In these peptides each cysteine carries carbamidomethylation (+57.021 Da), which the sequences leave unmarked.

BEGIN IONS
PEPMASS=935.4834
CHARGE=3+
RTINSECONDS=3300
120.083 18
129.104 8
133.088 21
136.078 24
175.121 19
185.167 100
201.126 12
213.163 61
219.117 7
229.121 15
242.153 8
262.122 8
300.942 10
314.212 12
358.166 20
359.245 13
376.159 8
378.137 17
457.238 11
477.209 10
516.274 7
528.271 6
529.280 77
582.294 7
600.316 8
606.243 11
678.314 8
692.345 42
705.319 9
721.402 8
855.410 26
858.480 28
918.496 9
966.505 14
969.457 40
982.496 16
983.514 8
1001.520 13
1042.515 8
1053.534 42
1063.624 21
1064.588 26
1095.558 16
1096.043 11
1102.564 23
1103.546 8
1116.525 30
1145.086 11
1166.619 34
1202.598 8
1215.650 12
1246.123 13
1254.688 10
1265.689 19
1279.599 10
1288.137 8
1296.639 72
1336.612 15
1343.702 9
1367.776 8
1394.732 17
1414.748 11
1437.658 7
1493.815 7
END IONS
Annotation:
- a2, 185.167
- y4, 529.280
- y22²⁺, 1296.639
- b2, 213.163
- y5, 692.345
- y7, 969.457
- y8, 1116.525
- b8, 858.480
- y6, 855.410
- imm Y, 136.078
- y1, 175.121
- imm F, 120.083
- y18²⁺, 1095.558
- y10, 1336.612
- b18-H2O²⁺, 966.505
- y21²⁺, 1246.123
- int. VT, 201.126
- b3, 314.212
- y19²⁺, 1145.086
- b12, 1254.688
- y9, 1279.599
- b17²⁺, 918.496
- y22-NH3²⁺, 1288.137
- int. FN, 262.122
- b13, 1367.776
- y20²⁺, 1202.598
- y11, 1437.658
- b5, 516.274
Candidate sequences:
#1 IVTSDVSRPGLELTGYFNYYPQER [99%]
Formula: C127H190N32O40; Calculated mass: 2803.3817 Da; Mass error: +16.6 ppm; Matched intensity: 59%; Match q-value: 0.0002; Protein's organism: Carnobacterium maltaromaticum

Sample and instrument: The sample: material: bacterial cells; medium: meat simulation medium; time: exponential growth phase. Digestion protease: trypsin. Instrument = Q Exactive HF-X; fragmentation = HCD.